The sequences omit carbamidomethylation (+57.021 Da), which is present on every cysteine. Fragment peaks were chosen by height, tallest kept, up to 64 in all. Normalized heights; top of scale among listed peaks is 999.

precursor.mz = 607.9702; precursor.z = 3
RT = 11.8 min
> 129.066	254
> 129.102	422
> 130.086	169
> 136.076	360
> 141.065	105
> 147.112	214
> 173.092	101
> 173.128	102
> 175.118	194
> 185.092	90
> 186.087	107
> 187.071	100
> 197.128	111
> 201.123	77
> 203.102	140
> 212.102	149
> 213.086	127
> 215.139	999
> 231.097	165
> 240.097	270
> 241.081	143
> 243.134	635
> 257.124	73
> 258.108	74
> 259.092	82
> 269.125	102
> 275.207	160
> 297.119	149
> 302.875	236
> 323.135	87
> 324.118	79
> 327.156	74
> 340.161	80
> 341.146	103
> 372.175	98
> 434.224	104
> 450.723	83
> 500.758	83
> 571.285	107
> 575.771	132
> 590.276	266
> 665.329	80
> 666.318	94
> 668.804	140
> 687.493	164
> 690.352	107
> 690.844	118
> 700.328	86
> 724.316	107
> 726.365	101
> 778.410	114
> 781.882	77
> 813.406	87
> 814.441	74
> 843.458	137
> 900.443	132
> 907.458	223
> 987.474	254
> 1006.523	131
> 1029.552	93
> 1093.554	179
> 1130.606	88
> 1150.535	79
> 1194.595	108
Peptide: LEEAGGATSVQ(deam)IEM(ox)NKK
Assignment confidence: 95%
Mods: deamidation on Q11 and oxidation on M14
Theoretical neutral mass: 1820.8826 Da
Error: +3.4 ppm
Explained intensity: 45%
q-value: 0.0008
Residues the ladder does not order: L1-E2, G5-A7, E13-N15
Matched peaks:
> 129.066	254 ?
> 129.102	422 y1-H2O+
> 130.086	169 y1-NH3+
> 136.076	360 ?
> 141.065	105 ?
> 147.112	214 y1+
> 173.092	101 ?
> 173.128	102 ?
> 175.118	194 ?
> 185.092	90 ?
> 186.087	107 AGG internal
> 187.071	100 ?
> 197.128	111 ?
> 201.123	77 ?
> 203.102	140 ?
> 212.102	149 ?
> 213.086	127 ?
> 215.139	999 a2+
> 231.097	165 ?
> 240.097	270 EAG-H2O internal
> 241.081	143 ?
> 243.134	635 b2+
> 257.124	73 AGGA internal
> 258.108	74 EAG internal
> 259.092	82 ?
> 269.125	102 ?
> 275.207	160 y2+
> 297.119	149 ?
> 302.875	236 ?
> 323.135	87 ?
> 324.118	79 ?
> 327.156	74 ?
> 340.161	80 ?
> 341.146	103 ?
> 372.175	98 b3+
> 434.224	104 ?
> 450.723	83 ?
> 500.758	83 ?
> 571.285	107 ?
> 575.771	132 ?
> 590.276	266 ?
> 665.329	80 y5+
> 666.318	94 ?
> 668.804	140 ?
> 687.493	164 ?
> 690.352	107 y13++
> 690.844	118 ?
> 700.328	86 ?
> 724.316	107 ?
> 726.365	101 ?
> 778.410	114 y6+
> 781.882	77 ?
> 813.406	87 ?
> 814.441	74 ?
> 843.458	137 y7-CH4SO+
> 900.443	132 ?
> 907.458	223 y7+
> 987.474	254 ?
> 1006.523	131 y8+
> 1029.552	93 y9-CH4SO+
> 1093.554	179 y9+
> 1130.606	88 y10-CH4SO+
> 1150.535	79 ?
> 1194.595	108 y10+

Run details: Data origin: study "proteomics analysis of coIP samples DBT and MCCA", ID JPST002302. Sample source (organism): Mus musculus. Recorded for this sample: treatment: IgG control pull-down. Enzyme used for proteolysis: trypsin. Data were collected with HCD fragmentation on Q Exactive.